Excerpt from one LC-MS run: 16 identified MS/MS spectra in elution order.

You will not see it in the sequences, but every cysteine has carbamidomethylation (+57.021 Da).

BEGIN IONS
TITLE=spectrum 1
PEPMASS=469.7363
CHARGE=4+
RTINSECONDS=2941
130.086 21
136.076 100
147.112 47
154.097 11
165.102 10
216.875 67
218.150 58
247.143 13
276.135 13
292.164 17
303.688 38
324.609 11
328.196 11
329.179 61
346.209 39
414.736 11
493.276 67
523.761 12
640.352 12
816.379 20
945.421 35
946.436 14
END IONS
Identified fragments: 130.086 y1-NH3+, 136.076 Imm-Y, 147.112 y1+, 218.150 y2+, 247.143 y4++, 276.135 internal FQ, 292.164 b2+, 328.196 y3-H2O+, 329.179 y3-NH3+, 346.209 y3+, 493.276 y4+, 640.352 y5+
Assignment: YKTNTDRVEEFFQAK - strong, 90%
Precursor error: -0.1 ppm | Bonds covered: 6 of 14 | From protein: Global transcriptional regulator CodY (codY, P59388)

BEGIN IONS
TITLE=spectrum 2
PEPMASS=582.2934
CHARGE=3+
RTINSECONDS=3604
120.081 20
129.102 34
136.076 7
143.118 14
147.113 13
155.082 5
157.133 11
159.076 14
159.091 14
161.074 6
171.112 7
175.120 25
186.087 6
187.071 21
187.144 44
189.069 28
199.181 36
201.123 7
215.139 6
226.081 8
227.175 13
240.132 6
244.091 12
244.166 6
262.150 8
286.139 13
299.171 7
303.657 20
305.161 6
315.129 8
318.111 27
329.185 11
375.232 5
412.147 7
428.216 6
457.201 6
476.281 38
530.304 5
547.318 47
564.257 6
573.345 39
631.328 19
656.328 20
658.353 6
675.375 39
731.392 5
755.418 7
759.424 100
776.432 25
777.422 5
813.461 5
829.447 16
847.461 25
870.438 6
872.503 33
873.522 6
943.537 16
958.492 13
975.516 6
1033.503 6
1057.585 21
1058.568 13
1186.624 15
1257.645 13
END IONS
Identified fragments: 129.102 y1-H2O+, 147.113 y1+, 159.091 Imm-W, 161.074 a2+, 189.069 b2+, 286.139 internal GEV, 299.171 internal NAI, 315.129 internal AEN, 318.111 b3+, 573.345 y5+, 759.424 y6+, 872.503 y7+, 943.537 y8+, 1057.585 y9+, 1186.624 y10+, 1257.645 y11+
Assignment: MGEVAAENAIWGNVRK - strong, 90%
Precursor error: -8.2 ppm | Bonds covered: 10 of 15 | From protein: Dihydrolipoyl dehydrogenase (lpdA, A0AAX1K1Q3)
Apparently also in the isolation window: LLENEGLQATQATISR, 3+, precursor 581.98. Ions: 175.120 y1+, 227.175 b2+, 262.150 y2+, 375.232 y3+, 476.281 y4+, 547.318 y5+, 675.375 y6+, 847.461 y8+, 975.516 y9+

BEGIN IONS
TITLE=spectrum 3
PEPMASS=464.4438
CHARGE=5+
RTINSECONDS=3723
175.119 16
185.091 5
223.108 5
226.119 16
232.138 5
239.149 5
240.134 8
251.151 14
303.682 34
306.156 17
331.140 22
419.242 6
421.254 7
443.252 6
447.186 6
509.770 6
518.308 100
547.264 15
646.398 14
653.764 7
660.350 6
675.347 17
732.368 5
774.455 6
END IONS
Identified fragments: 175.119 y1+, 185.091 internal PS, 251.151 internal LH, 421.254 y3+, 443.252 y7-H2O++, 447.186 internal PSFD, 509.770 y8++, 518.308 y4+, 646.398 y5+, 675.347 y11++, 774.455 y6+
Assignment: NLHLFTDKPSFDEQKPFVR - strong, 90%
Precursor error: -1.2 ppm | Bonds covered: 7 of 18 | From protein: Cystathionine beta-lyase (SMU_1475c, Q8DT89)

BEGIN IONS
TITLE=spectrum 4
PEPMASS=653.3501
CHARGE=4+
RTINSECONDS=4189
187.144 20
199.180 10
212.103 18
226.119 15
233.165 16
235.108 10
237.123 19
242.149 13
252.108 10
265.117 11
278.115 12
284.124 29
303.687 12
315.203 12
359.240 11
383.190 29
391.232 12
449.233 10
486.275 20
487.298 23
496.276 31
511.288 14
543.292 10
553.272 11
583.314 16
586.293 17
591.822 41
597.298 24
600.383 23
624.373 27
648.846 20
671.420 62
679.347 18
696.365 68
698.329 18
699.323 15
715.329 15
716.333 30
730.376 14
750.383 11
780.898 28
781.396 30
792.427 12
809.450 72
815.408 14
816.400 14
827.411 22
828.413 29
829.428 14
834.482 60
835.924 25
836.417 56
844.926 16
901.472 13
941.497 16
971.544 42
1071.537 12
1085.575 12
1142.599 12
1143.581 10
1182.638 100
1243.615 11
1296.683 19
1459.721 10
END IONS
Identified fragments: 212.103 internal NP, 226.119 b5-NH3++, 235.108 internal YA, 237.123 internal TY-CO, 242.149 internal IQ, 252.108 internal NH, 265.117 internal TY, 278.115 internal YN, 284.124 internal PGE, 359.240 y3+, 383.190 internal PGEV, 486.275 y8++, 487.298 y4+, 496.276 internal PGEVL, 543.292 y9++, 583.314 y10-NH3++, 591.822 y10++, 597.298 b6+, 600.383 y5+, 648.846 y11++, 671.420 y6+, 679.347 b7-NH3+, 696.365 b7+, 730.376 y12++, 780.898 y13++, 781.396 y13++ iso1, 792.427 b8-NH3+, 809.450 b8+, 834.482 y7+, 835.924 y14-H2O++, 836.417 y14-NH3++, 844.926 y14++, 901.472 y15++, 971.544 y8+, 1085.575 y9+, 1182.638 y10+, 1296.683 y11+
Assignment: ANKPGEVLIQTYNPNHYAIQLAR - very strong, 99%
Precursor error: -0.0 ppm | Bonds covered: 15 of 22 | From protein: Replication restart protein PriA (priA, A0AAX1JZV9)
Apparently also in the isolation window: TLNHSYVNSSDFTAELLEHTNSK, 4+, precursor 652.56. Ions: 449.233 y4+, 553.272 b5+, 586.293 y5+, 716.333 b6+, 815.408 b7+

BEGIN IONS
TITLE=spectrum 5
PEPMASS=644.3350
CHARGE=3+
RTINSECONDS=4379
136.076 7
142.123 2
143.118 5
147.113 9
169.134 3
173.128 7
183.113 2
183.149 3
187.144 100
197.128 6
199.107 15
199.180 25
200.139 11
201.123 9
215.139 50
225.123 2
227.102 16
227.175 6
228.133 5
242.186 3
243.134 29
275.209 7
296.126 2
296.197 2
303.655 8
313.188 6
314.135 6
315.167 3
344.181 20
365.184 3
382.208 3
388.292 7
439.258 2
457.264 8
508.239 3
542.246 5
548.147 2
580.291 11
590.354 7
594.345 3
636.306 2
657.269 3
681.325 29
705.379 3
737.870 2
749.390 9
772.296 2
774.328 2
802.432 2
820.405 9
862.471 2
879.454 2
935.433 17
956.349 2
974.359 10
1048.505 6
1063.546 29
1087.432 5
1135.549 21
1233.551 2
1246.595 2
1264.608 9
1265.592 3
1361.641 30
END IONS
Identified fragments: 147.113 y1+, 173.128 internal SL-CO, 183.113 internal SL-H2O, 187.144 a2+, 197.128 b2-H2O+, 199.107 internal PE-CO, 199.180 internal II-CO, 201.123 internal SL, 215.139 b2+, 225.123 internal LE-H2O, 227.102 internal PE, 227.175 internal II, 242.186 internal IK, 243.134 internal LE, 275.209 y2+, 296.126 internal PES-H2O, 314.135 internal PES, 344.181 b3+, 388.292 y3+, 439.258 b4-H2O+, 457.264 b4+, 542.246 internal PESLD, 590.354 y5+, 657.269 internal PESLDD, 681.325 y12++, 705.379 y6+, 737.870 y13++, 820.405 y7+, 935.433 y8+, 1135.549 y10+, 1361.641 y12+
Assignment: TLEIIPESLDDDSDIKK - very strong, 99%
Precursor error: +2.5 ppm | Bonds covered: 12 of 16 | From protein: Dynamin N-terminal domain-containing protein (SMU_682, Q8DV34)

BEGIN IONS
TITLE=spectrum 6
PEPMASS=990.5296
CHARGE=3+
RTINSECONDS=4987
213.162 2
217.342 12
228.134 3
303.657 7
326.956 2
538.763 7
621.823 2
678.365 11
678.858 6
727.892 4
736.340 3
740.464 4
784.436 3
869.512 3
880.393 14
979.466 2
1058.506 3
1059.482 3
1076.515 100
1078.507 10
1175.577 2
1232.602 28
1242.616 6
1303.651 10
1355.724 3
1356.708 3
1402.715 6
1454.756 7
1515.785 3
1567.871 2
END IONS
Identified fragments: 213.162 internal LV, 228.134 internal NI, 538.763 y11++, 621.823 b13++, 678.365 b14++, 727.892 b15++, 736.340 y7+, 740.464 b8+, 784.436 b16++, 869.512 b9+, 880.393 y9+, 979.466 y10+, 1058.506 y11-H2O+, 1059.482 y11-NH3+, 1076.515 y11+, 1175.577 y12+, 1232.602 y13+, 1242.616 b13+, 1303.651 y14+, 1355.724 b14+, 1402.715 y15+, 1454.756 b15+, 1515.785 y16+, 1567.871 b16+
Assignment: AALKSGLVESGDNIVIVAGVPVGSGGTNTMR - strong, 90%
Precursor error: +0.6 ppm | Bonds covered: 13 of 30 | From protein: Pyruvate kinase (pyk, A0AAX1K3G1)

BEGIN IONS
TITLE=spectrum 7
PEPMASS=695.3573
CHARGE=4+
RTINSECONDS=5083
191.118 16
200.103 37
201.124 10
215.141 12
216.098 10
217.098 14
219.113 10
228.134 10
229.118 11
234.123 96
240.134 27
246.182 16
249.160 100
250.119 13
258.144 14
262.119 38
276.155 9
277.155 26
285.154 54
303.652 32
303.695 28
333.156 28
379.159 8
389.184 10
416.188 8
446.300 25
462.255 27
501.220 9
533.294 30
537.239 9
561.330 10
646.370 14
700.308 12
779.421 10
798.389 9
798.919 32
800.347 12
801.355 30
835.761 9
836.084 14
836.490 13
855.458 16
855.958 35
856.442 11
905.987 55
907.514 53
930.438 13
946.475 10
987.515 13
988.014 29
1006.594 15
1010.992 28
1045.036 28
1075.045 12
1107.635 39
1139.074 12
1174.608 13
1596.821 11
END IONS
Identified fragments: 215.141 y4-NH3++, 246.182 y2+, 285.154 b3+, 333.156 internal NFA, 379.159 internal TNY, 446.300 y4+, 561.330 y5+, 798.919 y14++, 836.490 y7+, 855.458 y15++, 905.987 y16++, 907.514 y8+, 987.515 y17++, 988.014 y17++ iso1, 1006.594 y9+, 1107.635 y10+, 1596.821 y14+
Assignment: GINFASTNYTIDMDKTVAFKDTVVK - very strong, 99%
Precursor error: +2.0 ppm | Bonds covered: 12 of 24 | From protein: Dihydrolipoyl dehydrogenase (lpdA, A0AAX1K1Q3)

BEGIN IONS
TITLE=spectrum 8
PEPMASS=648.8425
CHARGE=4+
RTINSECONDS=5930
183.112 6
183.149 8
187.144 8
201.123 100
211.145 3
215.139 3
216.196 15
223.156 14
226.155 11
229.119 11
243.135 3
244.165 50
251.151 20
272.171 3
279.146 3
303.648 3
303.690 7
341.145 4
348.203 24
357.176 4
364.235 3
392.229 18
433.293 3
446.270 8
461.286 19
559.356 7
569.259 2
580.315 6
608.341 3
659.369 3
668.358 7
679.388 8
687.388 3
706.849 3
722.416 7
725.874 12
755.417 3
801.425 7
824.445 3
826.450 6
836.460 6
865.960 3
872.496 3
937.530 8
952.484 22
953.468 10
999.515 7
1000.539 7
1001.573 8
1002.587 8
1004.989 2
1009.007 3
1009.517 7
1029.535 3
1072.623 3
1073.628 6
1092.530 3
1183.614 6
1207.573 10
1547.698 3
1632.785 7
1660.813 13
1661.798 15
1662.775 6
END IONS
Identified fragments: 201.123 a2+, 226.155 y2-H2O+, 229.119 b2+, 244.165 y2+, 341.145 internal PEN, 348.203 internal PLH, 357.176 internal ENI, 364.235 internal LHL, 461.286 internal IPLH, 569.259 internal PENID, 668.358 y11++, 687.388 internal PLHLPE, 725.874 y12++, 826.450 y21+++, 952.484 y16++, 1029.535 b9+
Assignment: DIPLHLPENIDLTVRGECYLPK - strong, 90%
Precursor error: -0.3 ppm | Bonds covered: 7 of 21 | From protein: DNA ligase (ligA, Q8DT49)

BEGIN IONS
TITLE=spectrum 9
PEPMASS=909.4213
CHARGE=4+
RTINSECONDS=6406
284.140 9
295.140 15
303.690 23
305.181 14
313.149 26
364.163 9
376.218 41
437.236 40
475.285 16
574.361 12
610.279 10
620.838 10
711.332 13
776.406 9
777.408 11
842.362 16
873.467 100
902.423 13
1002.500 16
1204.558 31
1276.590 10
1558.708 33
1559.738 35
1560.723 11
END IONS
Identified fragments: 284.140 internal PW, 295.140 internal PSQ-H2O, 305.181 y3+, 313.149 internal PSQ, 376.218 y4+, 437.236 y9++, 475.285 y5+, 574.361 y6+, 610.279 b6-NH3+, 776.406 y8+, 873.467 y9+, 902.423 b8+, 1002.500 y10+, 1204.558 y12+, 1558.708 y15+
Assignment: INPSQSQFFSVMTMQNHVPWASDEPSDVVATGK - strong, 90%
Precursor error: -8.4 ppm | Bonds covered: 10 of 32

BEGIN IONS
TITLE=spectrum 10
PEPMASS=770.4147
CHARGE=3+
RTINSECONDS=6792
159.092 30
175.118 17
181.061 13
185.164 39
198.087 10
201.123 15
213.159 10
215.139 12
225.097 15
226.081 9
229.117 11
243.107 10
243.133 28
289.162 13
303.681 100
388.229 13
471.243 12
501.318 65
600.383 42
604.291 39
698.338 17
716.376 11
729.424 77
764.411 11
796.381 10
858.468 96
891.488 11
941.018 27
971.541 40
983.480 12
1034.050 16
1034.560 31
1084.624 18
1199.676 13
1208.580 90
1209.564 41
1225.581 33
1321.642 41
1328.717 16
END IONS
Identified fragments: 159.092 Imm-W, 175.118 y1+, 185.164 internal VI-CO, 201.123 internal SL, 213.159 internal VI, 215.139 internal LE-CO, 225.097 b2-H2O+, 226.081 b2-NH3+, 229.117 internal VE, 243.107 b2+, 243.133 internal LE, 289.162 y2+, 388.229 y3+, 471.243 internal DILE, 501.318 y4+, 600.383 y5+, 604.291 b10-H2O++, 729.424 y6+, 764.411 prec-H2O+++, 796.381 b6-NH3+, 858.468 y7+, 891.488 y15++, 941.018 y16++, 971.541 y8+, 1034.050 y17++, 1034.560 y17++ iso1, 1084.624 y9+, 1199.676 y10+, 1208.580 b10-NH3+, 1225.581 b10+, 1321.642 b11-NH3+
Assignment: QNWVERPSLDILEEVIVNR - very strong, 99%
Precursor error: +2.0 ppm | Bonds covered: 13 of 18 | From protein: SseB family protein (IGS65_008415, A0AAX1K266)

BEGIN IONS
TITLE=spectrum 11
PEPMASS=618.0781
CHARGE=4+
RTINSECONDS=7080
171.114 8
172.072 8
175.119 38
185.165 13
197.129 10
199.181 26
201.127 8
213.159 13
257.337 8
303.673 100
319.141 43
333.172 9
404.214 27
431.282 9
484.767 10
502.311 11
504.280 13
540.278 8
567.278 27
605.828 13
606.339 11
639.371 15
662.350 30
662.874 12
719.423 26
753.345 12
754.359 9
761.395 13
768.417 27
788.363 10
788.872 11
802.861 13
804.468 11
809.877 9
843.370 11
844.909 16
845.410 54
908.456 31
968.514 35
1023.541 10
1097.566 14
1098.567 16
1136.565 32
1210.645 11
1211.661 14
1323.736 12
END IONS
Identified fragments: 172.072 b2+, 175.119 y1+, 319.141 b3+, 484.767 y8++, 502.311 y4+, 540.278 y9-H2O++, 605.828 y10++, 639.371 y5+, 768.417 y6+, 968.514 y8+, 1097.566 y9+, 1098.567 y9+ iso1, 1210.645 y10+, 1323.736 y11+
Assignment: NGFVMGEGAAVLILESLEHAQKR - strong, 90%
Precursor error: -0.5 ppm | Bonds covered: 10 of 22 | From protein: 3-oxoacyl-[acyl-carrier-protein] synthase 2 (fabF, A0AAX1K2D4)

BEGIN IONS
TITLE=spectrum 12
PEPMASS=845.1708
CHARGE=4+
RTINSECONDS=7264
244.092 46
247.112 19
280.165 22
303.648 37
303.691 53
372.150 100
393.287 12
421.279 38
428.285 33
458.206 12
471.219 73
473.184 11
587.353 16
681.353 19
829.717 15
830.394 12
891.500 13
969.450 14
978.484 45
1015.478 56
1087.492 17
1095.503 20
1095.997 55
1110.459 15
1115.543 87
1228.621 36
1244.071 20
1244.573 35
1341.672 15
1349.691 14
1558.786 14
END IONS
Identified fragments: 244.092 b2+, 372.150 b3+, 421.279 internal PLPI, 458.206 internal PTVC, 471.219 b4+, 473.184 internal EDEV, 587.353 y5+, 681.353 b6+, 829.717 y21+++, 891.500 b8+, 978.484 y8+, 1015.478 y17++, 1095.503 y18++, 1115.543 y9+, 1228.621 y10+, 1244.071 y21++, 1244.573 y21++ iso1, 1558.786 y27-H2O++
Assignment: DQQVPLPIPTVCPSCQSELIHFEDEVALR - strong, 90%
Precursor error: +3.2 ppm | Bonds covered: 11 of 28 | From protein: DNA ligase (ligA, Q8DT49)

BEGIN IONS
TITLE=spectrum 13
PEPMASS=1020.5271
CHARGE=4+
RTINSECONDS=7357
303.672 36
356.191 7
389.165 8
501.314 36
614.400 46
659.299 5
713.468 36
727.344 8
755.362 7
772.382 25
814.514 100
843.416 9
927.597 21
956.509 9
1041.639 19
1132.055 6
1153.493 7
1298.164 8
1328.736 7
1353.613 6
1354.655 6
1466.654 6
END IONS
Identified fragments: 356.191 internal IQN, 389.165 b4+, 501.314 y4+, 614.400 y5+, 659.299 b7+, 713.468 y6+, 755.362 b8-NH3+, 772.382 b8+, 814.514 y7+, 843.416 b9+, 927.597 y8+, 956.509 b10+, 1041.639 y9+, 1328.736 y12+, 1354.655 b14-H2O+
Assignment: VSSDVGNIAIQNSSLSNIDVVDHTGDISAENLTVLNLVR - strong, 90%
Precursor error: -0.6 ppm | Bonds covered: 12 of 38 | From protein: DUF4097 domain-containing protein (SMU_1706, Q8DSR5)

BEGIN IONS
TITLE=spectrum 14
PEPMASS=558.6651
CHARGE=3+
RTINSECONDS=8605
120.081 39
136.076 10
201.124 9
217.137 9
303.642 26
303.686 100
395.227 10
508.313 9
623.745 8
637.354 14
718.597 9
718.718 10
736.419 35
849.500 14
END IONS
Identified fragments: 120.081 b2-H2O++, 395.227 y3+, 508.313 y4+, 637.354 y5+, 736.419 y6+, 849.500 y7+
Assignment: QKDILNLIVELFTK - strong, 90%
Precursor error: -1.7 ppm | Bonds covered: 5 of 13 | From protein: Heat-inducible transcription repressor HrcA (hrcA, O06940)

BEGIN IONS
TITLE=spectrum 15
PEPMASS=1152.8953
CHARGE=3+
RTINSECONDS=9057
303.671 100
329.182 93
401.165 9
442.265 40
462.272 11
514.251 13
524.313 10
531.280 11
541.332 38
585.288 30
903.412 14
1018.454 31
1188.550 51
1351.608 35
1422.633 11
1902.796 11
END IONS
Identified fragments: 329.182 b3+, 401.165 internal PSTD, 442.265 b4+, 462.272 y4+, 514.251 internal PSTDL, 524.313 b5-NH3+, 541.332 b5+, 585.288 internal PSTDLA, 903.412 y7+, 1018.454 y8+, 1188.550 y10+, 1351.608 y11+, 1422.633 y12+
Assignment: TNLIVIMPSTDLAWYTNTAYGLDYYDMIAK - strong, 90%
Precursor error: -0.8 ppm | Bonds covered: 9 of 29 | From protein: Esterase family protein (IGS65_001445, A0AAX1K348)

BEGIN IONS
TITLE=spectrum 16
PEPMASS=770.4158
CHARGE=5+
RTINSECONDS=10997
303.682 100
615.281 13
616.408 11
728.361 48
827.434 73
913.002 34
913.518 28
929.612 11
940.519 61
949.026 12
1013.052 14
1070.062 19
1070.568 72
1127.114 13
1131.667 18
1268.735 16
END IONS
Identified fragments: 615.281 b6+, 616.408 y5+, 728.361 b7+, 827.434 b8+, 913.002 y16++, 929.612 y8+, 940.519 b9+, 1070.062 y19++, 1131.667 y10+, 1268.735 y11+
Assignment: TPVGEMIVILEGAATNIDQALNDLTHSDLTVTVLKR - strong, 90%
Precursor error: +0.7 ppm | Bonds covered: 10 of 35 | From protein: Methionine import ATP-binding protein MetN (metN, Q93DA2)

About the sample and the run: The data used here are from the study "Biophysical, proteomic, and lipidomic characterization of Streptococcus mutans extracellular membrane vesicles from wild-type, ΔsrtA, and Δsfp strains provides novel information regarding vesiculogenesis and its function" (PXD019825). The sample was sourced from Streptococcus mutans serotype C. Conditions of this sample: material: cytoplasmic membrane; medium: Terleckyj defined medium; genotype: wild type. Protease used: trypsin. The instrument in this experiment was Q Exactive HF.